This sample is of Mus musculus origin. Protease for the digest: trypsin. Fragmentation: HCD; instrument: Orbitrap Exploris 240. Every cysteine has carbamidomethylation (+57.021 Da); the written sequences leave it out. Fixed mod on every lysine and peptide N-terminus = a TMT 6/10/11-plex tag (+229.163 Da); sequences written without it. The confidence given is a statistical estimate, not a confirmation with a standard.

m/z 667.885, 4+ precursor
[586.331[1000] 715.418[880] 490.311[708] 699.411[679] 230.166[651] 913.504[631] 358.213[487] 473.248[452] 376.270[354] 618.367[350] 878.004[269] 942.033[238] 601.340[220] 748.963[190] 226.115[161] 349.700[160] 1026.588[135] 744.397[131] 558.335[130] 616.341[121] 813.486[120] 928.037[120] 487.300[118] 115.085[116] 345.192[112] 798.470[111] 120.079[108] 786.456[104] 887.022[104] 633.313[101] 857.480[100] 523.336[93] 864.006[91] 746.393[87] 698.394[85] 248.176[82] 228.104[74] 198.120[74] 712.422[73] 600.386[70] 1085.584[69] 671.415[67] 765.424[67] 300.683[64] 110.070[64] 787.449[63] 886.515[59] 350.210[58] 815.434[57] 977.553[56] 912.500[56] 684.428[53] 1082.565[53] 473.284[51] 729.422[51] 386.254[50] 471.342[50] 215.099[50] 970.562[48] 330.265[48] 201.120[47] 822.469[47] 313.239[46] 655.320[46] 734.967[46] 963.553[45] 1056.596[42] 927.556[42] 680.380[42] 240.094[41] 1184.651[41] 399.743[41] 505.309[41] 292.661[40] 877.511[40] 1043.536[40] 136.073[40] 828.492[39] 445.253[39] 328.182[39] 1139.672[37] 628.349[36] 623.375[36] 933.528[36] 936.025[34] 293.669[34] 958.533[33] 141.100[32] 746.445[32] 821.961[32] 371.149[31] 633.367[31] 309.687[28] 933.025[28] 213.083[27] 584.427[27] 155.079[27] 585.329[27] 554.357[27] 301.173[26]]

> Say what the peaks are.
* 376.270 = y1 +K
* 490.311 = y2 +N
* 618.367 = y3 +Q
* 309.687 = y3++
* 715.418 = y4 +P
* 358.213 = y4++
* 786.456 = y5 +A
* 765.424 = y9++
* 821.961 = y10++ +L
* 936.025 = y12++ +DL
* 345.192 = b1 +D
* 473.248 = b2 +Q
* 586.331 = b3 +L
* 699.411 = b4 +I
* 913.504 = b6 +VD
* 1026.588 = b7 +L
* 1139.672 = b8 +L
* 748.963 = b9++ +K
* 813.486 = b10++ +E
* 878.004 = b11++ +E
* 942.033 = b12++ +Q
* 977.553 = b13++ +A
* 473.284 = y2-NH3
* 601.340 = y3-NH3
* 301.173 = y3-NH3++
* 698.394 = y4-NH3
* 349.700 = y4-NH3++
* 933.025 = b12-H2O++
* 933.528 = b12-NH3++
* 445.253 = a2
* 558.335 = a3
* 671.415 = a4
* 198.120 = int PQ-CO
* 215.099 = int VD
* 226.115 = int PQ
* 328.182 = int IVD
* 471.342 = int LK
* 487.300 = int KE
* 584.427 = int LLK
* 600.386 = int LKE
* 616.341 = int KEE
* 729.422 = int LKEE
* 744.397 = int KEEQ
* 230.166 = cleaved tag
* 822.469 = y10++ 13C

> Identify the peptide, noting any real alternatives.
DQLIVDLLKEEQAPQNK [0.99]

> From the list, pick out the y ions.
y1, y2, y3, y4, y5, y9, y10 and y12.